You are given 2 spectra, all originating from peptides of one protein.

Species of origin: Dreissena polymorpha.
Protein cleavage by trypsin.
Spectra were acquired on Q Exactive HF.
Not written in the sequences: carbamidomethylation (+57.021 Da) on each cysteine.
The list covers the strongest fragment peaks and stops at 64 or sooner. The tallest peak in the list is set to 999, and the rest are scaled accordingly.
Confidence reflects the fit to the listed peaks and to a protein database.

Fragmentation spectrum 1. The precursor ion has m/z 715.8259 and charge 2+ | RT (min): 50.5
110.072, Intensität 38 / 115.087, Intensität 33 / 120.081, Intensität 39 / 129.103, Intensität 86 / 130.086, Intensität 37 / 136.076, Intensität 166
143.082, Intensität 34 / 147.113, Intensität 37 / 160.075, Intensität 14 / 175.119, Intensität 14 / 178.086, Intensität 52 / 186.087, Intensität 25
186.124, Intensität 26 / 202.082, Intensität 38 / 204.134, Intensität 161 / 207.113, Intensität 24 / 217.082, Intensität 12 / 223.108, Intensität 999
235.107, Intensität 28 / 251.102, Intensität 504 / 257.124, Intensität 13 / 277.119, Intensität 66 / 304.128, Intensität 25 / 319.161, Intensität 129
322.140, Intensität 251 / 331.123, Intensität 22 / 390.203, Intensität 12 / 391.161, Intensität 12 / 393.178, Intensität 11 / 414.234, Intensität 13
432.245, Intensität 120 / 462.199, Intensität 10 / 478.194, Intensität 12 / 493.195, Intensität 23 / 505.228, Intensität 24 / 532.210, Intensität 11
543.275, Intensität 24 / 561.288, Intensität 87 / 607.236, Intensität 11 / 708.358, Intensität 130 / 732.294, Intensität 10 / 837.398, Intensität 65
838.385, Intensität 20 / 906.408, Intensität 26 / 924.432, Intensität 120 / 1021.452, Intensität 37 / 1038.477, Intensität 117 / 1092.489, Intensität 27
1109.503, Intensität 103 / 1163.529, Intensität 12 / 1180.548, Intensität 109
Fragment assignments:
* 223.108 = a2
* 251.102 = b2
* 322.140 = b3
* 136.076 = imm(Y)
* 204.134 = y2
* 708.358 = y6
* 319.161 = y3
* 924.432 = y8
* 432.245 = y4
* 1038.477 = y9
* 1180.548 = y11
* 1109.503 = y10
* 561.288 = y5
* 129.103 = y1-H2O
* 277.119 = internal EF
* 837.398 = y7
* 120.081 = imm(F)
* 202.082 = internal NS
* 130.086 = y1-NH3
* 1021.452 = y9-NH3
* 147.113 = y1
* 143.082 = internal AA
* 115.087 = internal AA-CO
* 235.107 = internal YA
* 1092.489 = y10-NH3
* 186.124 = y2-H2O
* 304.128 = b3-H2O
* 186.087 = internal AN
* 505.228 = internal FELN[Deamidated]
* 207.113 = internal YA-CO
* 543.275 = y5-H2O
* 493.195 = internal SEFE
* 331.123 = internal NSE
* 414.234 = y4-H2O
* 257.124 = internal AAN
* 390.203 = internal FEL
* 217.082 = internal SE
* 478.194 = internal NSEF
* 1163.529 = y11-NH3
* 393.178 = b4
Shortlist:
* SYAANSEFELN[Deamidated]GK (confident, 99%)

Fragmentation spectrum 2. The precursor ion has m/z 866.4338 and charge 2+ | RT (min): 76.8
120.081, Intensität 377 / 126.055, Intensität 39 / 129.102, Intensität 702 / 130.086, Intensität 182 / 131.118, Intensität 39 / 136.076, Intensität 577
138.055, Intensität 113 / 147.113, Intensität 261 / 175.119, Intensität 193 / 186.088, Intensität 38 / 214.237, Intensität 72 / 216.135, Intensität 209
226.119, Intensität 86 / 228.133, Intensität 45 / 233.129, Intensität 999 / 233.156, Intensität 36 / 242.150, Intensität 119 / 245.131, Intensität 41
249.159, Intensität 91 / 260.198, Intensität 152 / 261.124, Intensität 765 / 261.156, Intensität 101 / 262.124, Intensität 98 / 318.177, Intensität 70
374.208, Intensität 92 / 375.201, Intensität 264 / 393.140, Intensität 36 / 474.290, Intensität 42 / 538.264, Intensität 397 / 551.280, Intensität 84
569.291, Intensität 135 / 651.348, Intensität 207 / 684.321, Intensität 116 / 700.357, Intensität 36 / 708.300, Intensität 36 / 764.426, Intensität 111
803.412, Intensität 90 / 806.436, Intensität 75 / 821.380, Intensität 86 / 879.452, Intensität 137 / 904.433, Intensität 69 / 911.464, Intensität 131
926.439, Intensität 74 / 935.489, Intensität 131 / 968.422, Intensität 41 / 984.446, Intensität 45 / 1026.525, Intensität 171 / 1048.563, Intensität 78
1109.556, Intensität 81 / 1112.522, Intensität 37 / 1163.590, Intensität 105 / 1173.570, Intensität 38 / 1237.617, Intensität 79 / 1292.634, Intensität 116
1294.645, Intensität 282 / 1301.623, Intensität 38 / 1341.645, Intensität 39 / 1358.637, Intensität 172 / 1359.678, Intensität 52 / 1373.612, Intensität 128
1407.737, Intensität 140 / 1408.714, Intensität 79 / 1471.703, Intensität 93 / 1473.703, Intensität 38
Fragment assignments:
* 233.129 = a2
* 261.124 = b2
* 129.102 = y1-H2O
* 136.076 = imm(Y)
* 538.264 = y5
* 120.081 = imm(F)
* 1294.645 = y13-CH4SO
* 375.201 = y4
* 147.113 = y1
* 651.348 = y6
* 130.086 = y1-NH3
* 1358.637 = y13
* 1026.525 = y9
* 1407.737 = y14-CH4SO
* 879.452 = y8
* 764.426 = y7
* 261.156 = y2
* 1471.703 = b14
* 374.208 = b3
* 1237.617 = y12-CH4SO
* 318.177 = y3
* 228.133 = internal LGG
* 968.422 = b9
* 1301.623 = y12
* 186.088 = internal GGA
* 1173.570 = y10
Shortlist:
* PYLGGAM[Oxidation]FDIIYGGNK (probable, 90%)

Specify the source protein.
Uncharacterized protein (DPMN_031324, A0A9D4RH80).